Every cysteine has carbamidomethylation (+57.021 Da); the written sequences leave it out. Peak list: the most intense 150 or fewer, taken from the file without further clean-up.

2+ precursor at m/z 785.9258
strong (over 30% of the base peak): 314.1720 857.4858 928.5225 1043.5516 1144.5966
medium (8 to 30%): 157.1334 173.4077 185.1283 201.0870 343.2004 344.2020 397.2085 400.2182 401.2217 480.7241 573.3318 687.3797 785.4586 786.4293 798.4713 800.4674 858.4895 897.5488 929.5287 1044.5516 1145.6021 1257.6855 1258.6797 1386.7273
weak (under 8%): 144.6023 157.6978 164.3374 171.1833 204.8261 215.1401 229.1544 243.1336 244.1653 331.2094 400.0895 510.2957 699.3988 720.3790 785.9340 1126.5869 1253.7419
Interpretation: IAELTDAGLNIEGVR
Estimated probability: 99%
Calculated monoisotopic mass: 1569.8362 Da | Error: +0.5 ppm | Share of listed intensity explained: 74% | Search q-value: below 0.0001 | Source protein: Putative heat shock protein HspR (hspR, A0A0D8FVD1) | Position in protein: 68-82 | Measured neutral mass: 1569.837 Da
Fragment annotation:
  331.21 y3
  573.33 y5
  687.38 y6
  800.47 y7
  857.49 y8
  928.52 y9
  1043.55 y10
  1144.60 y11
  1257.69 y12
  1386.73 y13
  185.13 b2
  314.17 b3
  1126.59 y11-H2O
  720.38 y14-H2O 2+
  510.30 b5-H2O
  157.13 a2
  201.09 internal AE
  215.14 internal LT
  243.13 internal EL
  858.49 y8 iso1
  929.53 y9 iso1
  1044.55 y10 iso1
  1145.60 y11 iso1
  1258.68 y12 iso1

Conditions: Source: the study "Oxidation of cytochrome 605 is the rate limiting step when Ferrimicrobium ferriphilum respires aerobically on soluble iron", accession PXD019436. Source species: Ferrimicrobium acidiphilum DSM 19497. Proteins were digested with trypsin. The peptide ions were fragmented by HCD; the mass spectrometer was Orbitrap Fusion.